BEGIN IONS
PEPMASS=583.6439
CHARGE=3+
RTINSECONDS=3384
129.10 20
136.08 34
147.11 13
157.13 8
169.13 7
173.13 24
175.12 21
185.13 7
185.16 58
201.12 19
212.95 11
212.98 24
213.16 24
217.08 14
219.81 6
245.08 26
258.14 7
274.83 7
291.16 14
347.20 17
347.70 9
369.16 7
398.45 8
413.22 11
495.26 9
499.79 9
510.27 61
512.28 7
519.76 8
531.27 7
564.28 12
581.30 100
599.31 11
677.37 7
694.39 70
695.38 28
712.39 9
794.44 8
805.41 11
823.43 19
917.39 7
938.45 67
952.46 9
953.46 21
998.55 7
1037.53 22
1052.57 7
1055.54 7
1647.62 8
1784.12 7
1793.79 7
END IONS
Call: VIGNQSLVN(+0.98)ELAYTAR, probability 0.99
Mods: deamidation on N9 | Calculated monoisotopic mass: 1747.9105 Da | Share of listed intensity explained: 75% | Bonds covered: 11 of 15 | Measured neutral mass: 1747.910 Da
Fragment ions:
m/z 175.12: y1
m/z 347.20: y3
m/z 510.27: y4
m/z 581.30: y5
m/z 291.16: y5(2+)
m/z 694.39: y6
m/z 347.70: y6(2+)
m/z 823.43: y7
m/z 938.45: y8
m/z 1037.53: y9
m/z 213.16: b2
m/z 512.28: b5
m/z 599.31: b6
m/z 712.39: b7
m/z 1055.54: b10
m/z 564.28: y5-NH3
m/z 677.37: y6-NH3
m/z 805.41: y7-H2O
m/z 495.26: b5-NH3
m/z 794.44: b8-NH3
m/z 185.16: a2
m/z 157.13: int(LA-CO)
m/z 173.13: int(SL-CO)
m/z 185.13: int(LA)
m/z 201.12: int(SL)
m/z 217.08: int(N(+0.98)E-CO)
m/z 245.08: int(N(+0.98)E)
m/z 413.22: int(IGNQ)
m/z 136.08: imm(Y)

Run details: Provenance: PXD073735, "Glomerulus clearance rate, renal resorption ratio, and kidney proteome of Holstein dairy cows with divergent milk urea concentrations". The sample under study is from Bos taurus. Experimental condition: strain: German Holstein; material: kidney cortex and medulla; medium: total mixed ration, 15% crude protein. The protease used was trypsin. Spectra were acquired on Q Exactive HF.